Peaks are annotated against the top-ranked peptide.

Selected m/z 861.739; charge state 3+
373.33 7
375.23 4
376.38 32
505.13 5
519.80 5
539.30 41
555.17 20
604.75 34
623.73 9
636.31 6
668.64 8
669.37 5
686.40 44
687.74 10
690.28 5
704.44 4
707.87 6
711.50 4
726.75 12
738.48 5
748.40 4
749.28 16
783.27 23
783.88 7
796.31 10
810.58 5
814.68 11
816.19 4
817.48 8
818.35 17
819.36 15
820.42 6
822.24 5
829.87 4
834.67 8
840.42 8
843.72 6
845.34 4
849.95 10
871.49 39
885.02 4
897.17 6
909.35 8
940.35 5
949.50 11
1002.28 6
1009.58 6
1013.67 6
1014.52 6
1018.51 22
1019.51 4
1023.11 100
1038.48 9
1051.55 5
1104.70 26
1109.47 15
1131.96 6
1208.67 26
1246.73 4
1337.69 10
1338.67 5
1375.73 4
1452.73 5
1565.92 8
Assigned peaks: 376.38 is y1, 539.30 is y2, 686.40 is y3, 871.49 is y5, 1018.51 is y6, 1246.73 is y8, 623.73 is y8^2, 1375.73 is y9, 505.13 is b2, 636.31 is b3, 749.28 is b4, 909.35 is b5, 1038.48 is b6, 1109.47 is b7, 555.17 is b7^2, 1208.67 is b8, 604.75 is b8^2, 1337.69 is b9, 1452.73 is b10, 726.75 is b10^2, 783.27 is b11^2, 949.50 is b14^2, 1023.11 is b15^2, 1104.70 is b16^2, 1019.51 is y6+i, 1338.67 is b9+i
Call: (+229.16)-C(+57.02)DMIC(+57.02)EAVEDLM(+15.99)GQFYK(+229.16)
Estimated confidence: secure
Bond coverage: 14 of 16 | Protein match: Glutathione S-transferase (PAPYR_4971, A0ABQ8UN82) | Position in protein: 458-474 | Species: Paratrimastix pyriformis | Precursor neutral mass: 2582.195 Da | Order not fixed by the main ion series: C1-D2, G13-Q14

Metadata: The specimen is from Paratrimastix pyriformis. Sample conditions: material: cells; tmt channels: differential centrifugation subcellular fractions (LOPIT). Digestion enzyme: trypsin. Instrument: Orbitrap Fusion; fragmentation: CID. Fragment m/z values are accurate only to about 0.5.